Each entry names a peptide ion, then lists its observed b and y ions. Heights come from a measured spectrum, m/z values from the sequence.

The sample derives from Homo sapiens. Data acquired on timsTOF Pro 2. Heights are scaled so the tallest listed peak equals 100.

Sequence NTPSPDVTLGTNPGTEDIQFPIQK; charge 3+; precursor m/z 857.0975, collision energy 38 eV
216.098|57 (b2)
275.171|33 (y2)
400.183|31 (b4)
485.308|94 (y4)
497.235|27 (b5)
612.262|15 (b6)
632.377|83 (y5)
686.859|100 (y12^2)
711.331|36 (b7)
743.880|38 (y13^2)
760.435|47 (y6)
794.404|52 (y14^2)
812.378|20 (b8)
822.915|44 (y15^2)
873.519|69 (y7)
879.457|45 (y16^2)
925.463|25 (b9)
929.981|35 (y17^2)
982.484|89 (b10)
988.546|32 (y8)
1083.532|21 (b11)
1085.555|61 (y20^2)
1117.589|59 (y9)
1177.597|63 (y22^2)
1197.575|32 (b12)
1218.636|31 (y10)
1275.658|21 (y11)
1372.711|20 (y12)

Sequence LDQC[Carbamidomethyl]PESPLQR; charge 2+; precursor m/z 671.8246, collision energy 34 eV
229.118|31 (b2)
357.177|40 (b3)
416.262|29 (y3)
513.314|55 (y4)
517.208|24 (b4)
600.346|23 (y5)
614.260|31 (b5)
729.389|16 (y6)
743.303|15 (b6)
826.442|100 (y7)
830.335|23 (b7)
986.472|21 (y8)
1040.472|21 (b9)
1114.531|17 (y9)

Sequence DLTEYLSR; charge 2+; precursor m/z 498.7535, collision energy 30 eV
229.118|16 (b2)
262.151|25 (y2)
330.166|10 (b3)
375.235|37 (y3)
459.209|9 (b4)
538.298|70 (y4)
667.341|81 (y5)
768.389|100 (y6)
881.473|7 (y7)

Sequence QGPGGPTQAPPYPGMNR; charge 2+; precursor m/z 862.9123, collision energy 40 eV
397.183|49 (b5)
477.224|75 (y4)
574.277|42 (y5)
595.283|34 (b7)
723.342|45 (b8)
737.340|36 (y6)
794.379|27 (b9)
834.393|46 (y7)
891.432|53 (b10)
931.445|100 (y8)
1002.483|39 (y9)

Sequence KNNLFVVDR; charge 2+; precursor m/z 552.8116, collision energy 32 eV
389.214|83 (y3)
470.272|61 (b4)
488.283|26 (y4)
635.351|100 (y5)
748.435|36 (y6)
862.478|66 (y7)
976.521|95 (y8)

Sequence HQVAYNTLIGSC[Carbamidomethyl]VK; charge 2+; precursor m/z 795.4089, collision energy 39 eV
266.125|47 (b2)
365.193|100 (b3)
406.212|36 (y3)
436.230|40 (b4)
493.244|46 (y4)
550.265|43 (y5)
599.294|36 (b5)
663.349|55 (y6)
713.337|48 (b6)
776.433|40 (y7)
814.384|44 (b7)
877.481|32 (y8)
927.468|30 (b8)
991.524|39 (y9)
1040.552|33 (b9)
1097.574|45 (b10)
1154.587|36 (y10)
1225.625|19 (y11)
1324.693|31 (y12)

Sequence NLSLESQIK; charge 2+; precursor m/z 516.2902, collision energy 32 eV
228.134|32 (b2)
388.255|25 (y3)
475.287|70 (y4)
557.293|29 (b5)
604.330|66 (y5)
644.325|6 (b6)
717.414|44 (y6)
804.446|100 (y7)
885.468|17 (b8)
917.530|15 (y8)

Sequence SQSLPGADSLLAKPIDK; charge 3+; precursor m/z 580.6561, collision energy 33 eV
262.140|35 (y2)
303.130|66 (b3)
375.224|33 (y3)
472.277|48 (y4)
513.267|31 (b5)
600.372|28 (y5)
614.351|35 (y12^2)
662.877|100 (y13^2)
671.409|25 (y6)
719.419|51 (y14^2)
784.493|39 (y7)
897.577|33 (y8)
984.609|45 (y9)
1099.636|25 (y10)

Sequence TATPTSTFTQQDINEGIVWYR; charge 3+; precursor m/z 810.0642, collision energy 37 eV
274.140|68 (b3)
338.182|84 (y2)
461.743|51 (y7^2)
518.764|69 (y8^2)
524.262|83 (y3)
559.272|31 (b6)
623.330|100 (y4)
660.320|51 (b7)
736.414|43 (y5)
793.436|55 (y6)
807.388|52 (b8)
908.436|27 (b9)
922.478|43 (y7)
1036.495|30 (b10)
1036.521|52 (y8)
1078.026|29 (y18^2)
1128.550|45 (y19^2)
1149.605|55 (y9)
1164.553|44 (b11)
1264.632|29 (y10)
1279.580|61 (b12)

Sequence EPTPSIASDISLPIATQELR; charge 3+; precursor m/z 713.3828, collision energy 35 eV
273.156|61 (y4^2)
288.203|50 (y2)
464.267|58 (y8^2)
545.304|36 (y4)
625.319|31 (b6)
646.352|43 (y5)
696.356|38 (b7)
717.389|32 (y6)
783.388|35 (b8)
830.473|25 (y7)
898.415|21 (b9)
927.526|100 (y8)
1011.499|24 (b10)
1040.610|23 (y9)
1098.531|21 (b11)
1127.642|15 (y10)
1211.615|18 (b12)

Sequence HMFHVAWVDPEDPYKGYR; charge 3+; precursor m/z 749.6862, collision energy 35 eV
269.107|100 (b2)
362.173|90 (b6^2)
392.211|37 (y6^2)
416.175|93 (b3)
449.725|94 (y7^2)
455.213|92 (b7^2)
504.747|56 (b8^2)
523.299|76 (y4)
553.234|93 (b4)
562.261|51 (b9^2)
562.772|97 (y9^2)
620.286|85 (y10^2)
652.302|77 (b5)
669.820|95 (y11^2)
686.362|98 (y5)
723.340|19 (b6)
732.822|20 (b12^2)
762.859|73 (y12^2)
781.348|70 (b13^2)
783.415|28 (y6)
798.378|89 (y13^2)
847.912|56 (y14^2)
898.442|71 (y7)
909.419|75 (b7)
989.976|61 (y16^2)
1008.487|52 (b8)
1027.484|13 (y8)
1123.514|56 (b9)
1124.537|80 (y9)
1239.564|63 (y10)
1524.712|56 (y12)